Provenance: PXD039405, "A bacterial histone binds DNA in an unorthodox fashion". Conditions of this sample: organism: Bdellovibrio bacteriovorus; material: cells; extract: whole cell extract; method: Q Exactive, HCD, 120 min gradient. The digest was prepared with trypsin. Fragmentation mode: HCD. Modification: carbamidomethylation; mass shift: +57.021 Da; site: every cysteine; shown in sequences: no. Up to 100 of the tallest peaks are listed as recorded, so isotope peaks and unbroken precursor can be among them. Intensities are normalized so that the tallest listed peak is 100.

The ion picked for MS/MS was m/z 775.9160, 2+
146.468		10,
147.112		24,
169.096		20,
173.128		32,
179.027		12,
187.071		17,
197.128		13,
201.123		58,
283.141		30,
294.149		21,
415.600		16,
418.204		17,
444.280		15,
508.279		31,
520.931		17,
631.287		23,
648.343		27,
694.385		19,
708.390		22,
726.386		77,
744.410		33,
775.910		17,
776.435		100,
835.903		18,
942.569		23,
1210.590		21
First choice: VPANYNAITVTIM[Oxidation]K
ID confidence: strong
Other candidates: none close
Modifications: oxidation on M13; Formula: C69H115N17O21S; Theoretical neutral mass: 1549.8174 Da; Explained intensity: 41%; Cleavages seen: 6 of 13; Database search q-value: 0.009; Protein match: Outer membrane protein beta-barrel domain-containing protein (B9G79_06615, A0A1Z3N700); Organism: Bdellovibrio bacteriovorus; Precursor neutral mass: 1549.817 Da
Fragment annotation: {"726.386": "y13^2+", "508.279": "y4", "283.141": "internal-PAN", "147.112": "y1", "631.287": "internal-PANYNA", "708.390": "y6", "294.149": "y2", "694.385": "y13-CH4SO^2+", "775.910": "p^2+", "444.280": "y4-CH4SO", "197.128": "b2"}